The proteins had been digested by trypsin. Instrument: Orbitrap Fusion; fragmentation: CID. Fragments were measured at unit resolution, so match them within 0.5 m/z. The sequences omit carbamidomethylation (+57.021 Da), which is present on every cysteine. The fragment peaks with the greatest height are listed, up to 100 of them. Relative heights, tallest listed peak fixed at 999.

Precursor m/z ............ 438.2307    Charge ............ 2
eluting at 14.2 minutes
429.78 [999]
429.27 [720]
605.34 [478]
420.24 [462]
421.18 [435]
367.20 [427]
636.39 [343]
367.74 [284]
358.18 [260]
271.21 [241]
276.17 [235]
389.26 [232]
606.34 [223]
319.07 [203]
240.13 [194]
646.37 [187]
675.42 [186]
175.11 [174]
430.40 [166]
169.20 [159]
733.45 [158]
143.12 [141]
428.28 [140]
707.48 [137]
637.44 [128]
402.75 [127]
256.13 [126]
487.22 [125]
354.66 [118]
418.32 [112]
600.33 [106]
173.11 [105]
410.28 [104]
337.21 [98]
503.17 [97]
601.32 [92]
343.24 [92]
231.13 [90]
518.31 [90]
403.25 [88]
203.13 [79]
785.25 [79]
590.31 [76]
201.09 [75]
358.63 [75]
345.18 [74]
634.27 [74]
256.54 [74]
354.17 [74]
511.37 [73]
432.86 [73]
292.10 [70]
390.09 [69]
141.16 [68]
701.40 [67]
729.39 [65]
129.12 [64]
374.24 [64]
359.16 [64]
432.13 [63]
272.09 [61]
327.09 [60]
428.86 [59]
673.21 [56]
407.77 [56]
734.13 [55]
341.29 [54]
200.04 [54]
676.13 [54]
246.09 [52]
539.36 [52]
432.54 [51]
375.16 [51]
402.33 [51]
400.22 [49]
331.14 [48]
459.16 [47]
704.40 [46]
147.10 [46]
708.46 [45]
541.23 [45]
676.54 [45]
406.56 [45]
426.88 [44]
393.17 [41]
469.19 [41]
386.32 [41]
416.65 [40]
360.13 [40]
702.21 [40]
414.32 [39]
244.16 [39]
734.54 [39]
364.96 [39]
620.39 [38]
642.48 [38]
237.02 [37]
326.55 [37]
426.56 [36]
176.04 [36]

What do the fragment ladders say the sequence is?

Charge 2+ and m/z 438.2307 put the neutral mass of the precursor at 874.447 Da.

From a start of water plus a proton (19.018), the y ions read from the C-terminal end:
y1 175.11: +156.09 = R
y2 276.17: +101.06 = T
y3 389.26: +113.09 = L/I
y4 518.31: +129.05 = E
y5 605.34: +87.03 = S
y6 733.45: +128.11 = K/Q
Delta (MH+ - last y): 142.00 = a mass that would fit A + A

With a proton (1.007) as the starting point, the b ladder from the N-terminus reads:
b2 143.12: +142.11 = a mass that would fit A + A
b3 271.21: +128.09 = K/Q
b4 358.18: +86.97 = S
b5 487.22: +129.04 = E
b6 600.33: +113.11 = L/I
b7 701.40: +101.07 = T
What is left from the last b ion to MH+ less water: 156.04 = R

From these steps alone: [142.11 Da](K/Q)SELTR. Mass does not tell L from I, so L stands for either.

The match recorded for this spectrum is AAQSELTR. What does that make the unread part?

Gap 142.11 -> AA (142.074)
Whole peptide: calculated 874.451 Da, measured 874.447.

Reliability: 99%
Assignments: 175.11 [y_1] | 276.17 [y_2] | 389.26 [y_3] | 518.31 [y_4] | 605.34 [y_5] | 733.45 [y_6] | 367.20 [y_6++] | 402.75 [y_7++] | 143.12 [b_2] | 271.21 [b_3] | 358.18 [b_4] | 487.22 [b_5] | 600.33 [b_6] | 701.40 [b_7] | 469.19 [b_5-H2O] | 429.27 [parent-H2O++] | 390.09 [y_3 isotope] | 606.34 [y_5 isotope] | 702.21 [b_7 isotope]